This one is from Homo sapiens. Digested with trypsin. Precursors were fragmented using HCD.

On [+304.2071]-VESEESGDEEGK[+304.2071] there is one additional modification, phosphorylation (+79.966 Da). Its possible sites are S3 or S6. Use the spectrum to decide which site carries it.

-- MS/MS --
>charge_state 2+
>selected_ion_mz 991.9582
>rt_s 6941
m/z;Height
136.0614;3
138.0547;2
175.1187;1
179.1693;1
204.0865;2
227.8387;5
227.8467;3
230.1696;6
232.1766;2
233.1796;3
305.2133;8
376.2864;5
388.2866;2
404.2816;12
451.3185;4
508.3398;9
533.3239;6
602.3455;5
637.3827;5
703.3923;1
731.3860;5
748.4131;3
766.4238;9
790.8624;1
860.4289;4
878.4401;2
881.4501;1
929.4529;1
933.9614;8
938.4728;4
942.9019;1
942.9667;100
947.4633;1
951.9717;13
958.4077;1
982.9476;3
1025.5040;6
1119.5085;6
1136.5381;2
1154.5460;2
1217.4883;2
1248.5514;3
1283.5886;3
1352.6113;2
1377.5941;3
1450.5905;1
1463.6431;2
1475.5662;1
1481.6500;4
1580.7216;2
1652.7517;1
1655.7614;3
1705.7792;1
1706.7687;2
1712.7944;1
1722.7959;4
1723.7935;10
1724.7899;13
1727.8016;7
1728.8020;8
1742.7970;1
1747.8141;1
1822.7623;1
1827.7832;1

Evidence: y7 at 1025.5040, y8 at 1154.5460 and y9 at 1283.5886. Fits S3. Does not fit S6. Site = S3; peptide = [+304.2071]-VES[+79.9663]EESGDEEGK[+304.2071].

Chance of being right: 99%
Peak assignments: 451.3185 y1 | 508.3398 y2 | 637.3827 y3 | 766.4238 y4 | 881.4501 y5 | 938.4728 y6 | 1025.5040 y7 | 1154.5460 y8 | 1283.5886 y9 | 1450.5905 y10 | 404.2816 b1 | 533.3239 b2 | 958.4077 b5 | 1217.4883 b8 | 1475.5662 b10 | 748.4131 y4-18 | 1136.5381 y8-18 | 1352.6113 y10-98 | 1481.6500 y11-98 | 602.3455 b3-98 | 731.3860 b4-98 | 860.4289 b5-98 | 947.4633 b6-98 | 1119.5085 b8-98 | 1248.5514 b9-98 | 1377.5941 b10-98 | 376.2864 a1 | 942.9667 prec-98^2+ | 982.9476 prec-18^2+ | 305.2133 tag ion